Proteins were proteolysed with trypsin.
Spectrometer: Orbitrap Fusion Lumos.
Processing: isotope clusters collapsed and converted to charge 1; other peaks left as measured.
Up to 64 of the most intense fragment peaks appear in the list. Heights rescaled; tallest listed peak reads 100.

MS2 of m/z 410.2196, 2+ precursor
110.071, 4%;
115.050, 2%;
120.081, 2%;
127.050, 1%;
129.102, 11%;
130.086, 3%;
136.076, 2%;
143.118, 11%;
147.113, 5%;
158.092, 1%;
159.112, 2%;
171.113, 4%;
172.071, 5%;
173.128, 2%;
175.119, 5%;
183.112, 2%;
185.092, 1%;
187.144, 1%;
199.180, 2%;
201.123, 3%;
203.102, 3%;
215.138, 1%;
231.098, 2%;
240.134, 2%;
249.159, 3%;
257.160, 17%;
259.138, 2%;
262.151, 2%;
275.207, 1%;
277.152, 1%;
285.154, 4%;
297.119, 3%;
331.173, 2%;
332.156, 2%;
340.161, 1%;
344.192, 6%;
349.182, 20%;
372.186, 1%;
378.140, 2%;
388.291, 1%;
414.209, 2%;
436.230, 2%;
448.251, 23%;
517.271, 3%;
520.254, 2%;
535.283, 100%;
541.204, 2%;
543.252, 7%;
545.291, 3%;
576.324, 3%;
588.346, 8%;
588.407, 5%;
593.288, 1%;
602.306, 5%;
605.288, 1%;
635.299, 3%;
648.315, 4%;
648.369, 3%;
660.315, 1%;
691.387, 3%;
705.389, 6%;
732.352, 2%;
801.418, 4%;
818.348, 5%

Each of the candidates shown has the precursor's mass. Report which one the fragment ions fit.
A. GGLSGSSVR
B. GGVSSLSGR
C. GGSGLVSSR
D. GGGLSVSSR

GGGLSVSSR, candidate D. Counting the matched b and y ions gives 5 for A, 3 for B, 7 for C and 11 for D.

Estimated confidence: 99%
Assigned peaks:
m/z 175.119: y1 +R
m/z 262.151: y2 +S
m/z 349.182: y3 +S
m/z 448.251: y4 +V
m/z 535.283: y5 +S
m/z 648.369: y6 +L
m/z 705.389: y7 +G
m/z 115.050: b2 +GG
m/z 172.071: b3 +G
m/z 285.154: b4 +L
m/z 372.186: b5 +S
m/z 158.092: y1-NH3
m/z 331.173: y3-H2O
m/z 332.156: y3-NH3
m/z 517.271: y5-H2O
m/z 259.138: y5-H2O++
m/z 344.192: y7-H2O++
m/z 257.160: a4
m/z 143.118: internal GL-CO
m/z 171.113: internal GL
m/z 173.128: internal LS-CO
m/z 183.112: internal LS-H2O
m/z 201.123: internal LS